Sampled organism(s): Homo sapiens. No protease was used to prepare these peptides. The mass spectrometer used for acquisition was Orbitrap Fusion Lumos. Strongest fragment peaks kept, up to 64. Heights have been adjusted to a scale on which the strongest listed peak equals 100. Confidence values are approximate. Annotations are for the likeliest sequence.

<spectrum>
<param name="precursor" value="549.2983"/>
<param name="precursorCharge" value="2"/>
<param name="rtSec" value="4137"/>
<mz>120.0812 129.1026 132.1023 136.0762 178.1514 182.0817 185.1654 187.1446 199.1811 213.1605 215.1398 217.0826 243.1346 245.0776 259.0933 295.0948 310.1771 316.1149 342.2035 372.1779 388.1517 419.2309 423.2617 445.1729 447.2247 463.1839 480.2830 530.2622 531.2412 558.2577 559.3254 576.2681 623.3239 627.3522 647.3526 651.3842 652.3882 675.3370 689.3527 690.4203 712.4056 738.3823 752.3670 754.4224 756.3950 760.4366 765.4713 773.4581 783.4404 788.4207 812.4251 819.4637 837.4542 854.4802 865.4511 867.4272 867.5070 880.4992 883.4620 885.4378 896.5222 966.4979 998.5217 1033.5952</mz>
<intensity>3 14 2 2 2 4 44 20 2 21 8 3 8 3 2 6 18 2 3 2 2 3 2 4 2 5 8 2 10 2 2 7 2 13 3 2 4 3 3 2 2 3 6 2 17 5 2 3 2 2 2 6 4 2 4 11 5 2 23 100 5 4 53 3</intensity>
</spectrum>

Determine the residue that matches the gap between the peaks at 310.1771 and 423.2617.
The observed gap, 113.0846, agrees with the residue mass of leucine or isoleucine (L/I), 113.0841.

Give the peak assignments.
y1 182.0817 | y2 310.1771 | y3 423.2617 | y4 480.2830 | y5 627.3522 | y6 756.3950 | y7 885.4378 | y8 998.5217 | b2 213.1605 | b3 342.2035 | b6 675.3370 | b7 788.4207 | y6-H2O 738.3823 | y7-H2O 867.4272 | a2 185.1654 | int LE-CO 215.1398 | int LE 243.1346 | int EE 259.0933 | int LEE 372.1779 | int EFGI 447.2247 | int EEFG 463.1839 | imm(F) 120.0812 | imm(Y) 136.0762

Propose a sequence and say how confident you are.
VLEEFGIKY - high, 99%